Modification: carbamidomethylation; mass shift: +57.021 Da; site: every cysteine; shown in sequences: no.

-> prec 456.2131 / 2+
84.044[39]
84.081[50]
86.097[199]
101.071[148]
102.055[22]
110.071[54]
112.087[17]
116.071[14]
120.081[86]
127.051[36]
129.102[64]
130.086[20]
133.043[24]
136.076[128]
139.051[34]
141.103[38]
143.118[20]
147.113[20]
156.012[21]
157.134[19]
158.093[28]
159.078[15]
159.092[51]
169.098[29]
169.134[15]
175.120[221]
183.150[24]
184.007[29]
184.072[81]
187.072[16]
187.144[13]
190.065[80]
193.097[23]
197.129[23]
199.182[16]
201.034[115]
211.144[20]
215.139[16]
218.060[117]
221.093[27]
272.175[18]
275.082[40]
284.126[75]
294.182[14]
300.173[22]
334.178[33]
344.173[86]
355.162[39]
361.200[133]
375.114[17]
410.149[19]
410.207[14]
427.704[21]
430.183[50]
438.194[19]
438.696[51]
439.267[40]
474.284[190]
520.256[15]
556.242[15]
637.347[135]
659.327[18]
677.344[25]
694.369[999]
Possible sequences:
  GCGYLWR, probability 0.99
Molecular formula: C41H58N12O10S | Calculated mass: 910.4120 Da | Precursor mass error: -0.3 ppm | Protein match: DEAD/DEAH box helicase domain-containing protein (TGME49_309570, A0A125YHN4) | Organism: Toxoplasma gondii | Measured neutral mass: 910.412 Da
Fragment matches:
86.097	immonium L/I
112.087	immonium R-NH3
133.043	immonium C(cam)
136.076	immonium Y
158.093	y1-NH3
159.092	immonium W
175.120	y1
190.065	a2
193.097	internal GY-CO
218.060	b2
221.093	internal GY
272.175	internal LW-CO
275.082	b3
300.173	internal LW
334.178	internal GYL
344.173	y2-NH3
361.200	y2
427.704	y6 2+
474.284	y3
520.256	internal GYLW
637.347	y4
677.344	y5-NH3
694.369	y5

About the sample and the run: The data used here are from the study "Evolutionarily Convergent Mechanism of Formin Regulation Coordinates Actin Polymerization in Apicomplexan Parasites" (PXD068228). Sample from Toxoplasma gondii ME49. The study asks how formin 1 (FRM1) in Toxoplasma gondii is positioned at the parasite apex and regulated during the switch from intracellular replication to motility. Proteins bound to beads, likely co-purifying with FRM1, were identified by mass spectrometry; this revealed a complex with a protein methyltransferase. Sample details: strain: ME49; extract: in-gel tryptic digest. enzyme=trypsin. Spectrometer: Orbitrap Eclipse.